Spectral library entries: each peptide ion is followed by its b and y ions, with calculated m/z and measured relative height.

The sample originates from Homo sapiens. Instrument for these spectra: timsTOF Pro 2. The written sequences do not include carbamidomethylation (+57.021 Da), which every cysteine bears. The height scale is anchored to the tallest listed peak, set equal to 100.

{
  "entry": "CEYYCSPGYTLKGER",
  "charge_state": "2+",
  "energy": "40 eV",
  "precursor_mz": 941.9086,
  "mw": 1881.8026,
  "mz": [290.081,361.183,453.144,489.278,602.362,1020.547,1107.579,1180.407,1267.610],
  "y": [43,27,100,8,24,21,35,53,26],
  "label": ["b2","y3","b3","y4","y5","y9","y10","b9","y11"]
}

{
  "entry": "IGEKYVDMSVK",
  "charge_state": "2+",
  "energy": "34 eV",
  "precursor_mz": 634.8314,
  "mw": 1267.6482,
  "mz": [246.181,333.213,464.254,579.281,591.314,678.349,690.382,805.409,841.412,936.450,969.507,1023.482,1098.550,1122.550,1155.571],
  "y": [19,16,87,15,82,100,31,81,76,45,81,58,22,15,39],
  "label": ["y2","y3","y4","y5","b5","y6","b6","b7","y7","b8","y8","b9","y9","b10","y10"]
}

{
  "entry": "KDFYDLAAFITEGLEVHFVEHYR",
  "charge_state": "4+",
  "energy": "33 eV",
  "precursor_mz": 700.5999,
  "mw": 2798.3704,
  "mz": [427.208,475.241,604.284,643.327,669.288,693.352,703.352,757.873,808.397,850.421,853.409,864.939,924.446,973.992,1009.510,1071.515,1086.548],
  "y": [70,18,46,44,46,40,74,100,75,46,18,18,19,18,19,21,49],
  "label": ["b7²⁺","y3","y4","b11²⁺","b5","y11²⁺","y5","y12²⁺","y13²⁺","y6","b7","y14²⁺","b8","y16²⁺","y17²⁺","b9","y8"]
}

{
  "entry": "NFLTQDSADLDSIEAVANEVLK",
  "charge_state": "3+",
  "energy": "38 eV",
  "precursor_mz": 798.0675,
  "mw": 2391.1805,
  "mz": [260.197,375.203,386.732,476.250,488.308,602.351,604.309,673.388,719.336,772.456,806.368,837.433,843.493,877.405,972.536,992.432,1085.620,1287.679],
  "y": [21,100,21,36,21,33,23,52,37,28,34,8,35,21,9,8,31,11],
  "label": ["y2","b3","y7²⁺","b4","y4","y5","b5","y6","b6","y7","b7","y16²⁺","y8","b8","y9","b9","y10","y12"]
}

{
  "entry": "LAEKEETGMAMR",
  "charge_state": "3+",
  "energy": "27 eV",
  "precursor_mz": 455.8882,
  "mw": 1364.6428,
  "mz": [306.159,377.197,508.237,526.747,565.258,571.309,591.268,626.787,666.306,700.351,795.349,924.391],
  "y": [16,46,61,40,32,9,28,20,48,41,100,52],
  "label": ["y2","y3","y4","y9²⁺","y5","b5","y10²⁺","y11²⁺","y6","b6","y7","y8"]
}

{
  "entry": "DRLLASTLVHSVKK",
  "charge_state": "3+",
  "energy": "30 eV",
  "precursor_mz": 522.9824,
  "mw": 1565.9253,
  "mz": [275.208,349.221,374.276,385.219,405.763,456.287,461.308,485.290,498.303,499.803,535.322,553.819,569.341,597.336,598.367,656.373,697.436,710.917,757.420,810.520,870.504,969.573,1106.632,1193.664],
  "y": [49,15,52,44,76,44,69,47,71,58,55,59,100,70,92,31,52,37,57,12,14,72,26,15],
  "label": ["y2","y6²⁺","y3","b3","y7²⁺","y8²⁺","y4","b9²⁺","b4","y9²⁺","y10²⁺","b10²⁺","b5","b11²⁺","y5","b6","y6","b13²⁺","b7","y7","b8","b9","b10","b11"]
}

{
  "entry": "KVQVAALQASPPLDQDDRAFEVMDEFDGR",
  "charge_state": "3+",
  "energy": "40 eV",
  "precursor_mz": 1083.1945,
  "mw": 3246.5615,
  "mz": [356.229,455.298,597.372,623.278,710.456,738.305,909.552,1126.500,1170.016,1313.152],
  "y": [15,16,37,14,14,67,56,33,100,16],
  "label": ["b3","b4","b6","y5","b7","y6","b9","y19²⁺","y20²⁺","b24²⁺"]
}

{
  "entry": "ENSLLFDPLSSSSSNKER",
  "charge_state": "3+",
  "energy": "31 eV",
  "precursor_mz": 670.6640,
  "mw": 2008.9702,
  "mz": [244.093,304.162,331.125,444.209,491.233,546.299,547.775,557.293,596.302,633.331,653.815,720.363,727.350,783.892,807.396,819.388,840.434,883.950,894.428,916.441,981.460,1094.544,1191.596,1306.623,1453.692],
  "y": [24,34,23,7,38,7,26,34,100,7,25,21,47,56,9,7,7,46,7,22,7,26,26,9,7],
  "label": ["b2","y2","b3","b4","y9²⁺","y4","y10²⁺","b5","y11²⁺","y5","y12²⁺","y6","y13²⁺","y14²⁺","y7","b7","y15²⁺","y16²⁺","y8","b8","y9","y10","y11","y12","y13"]
}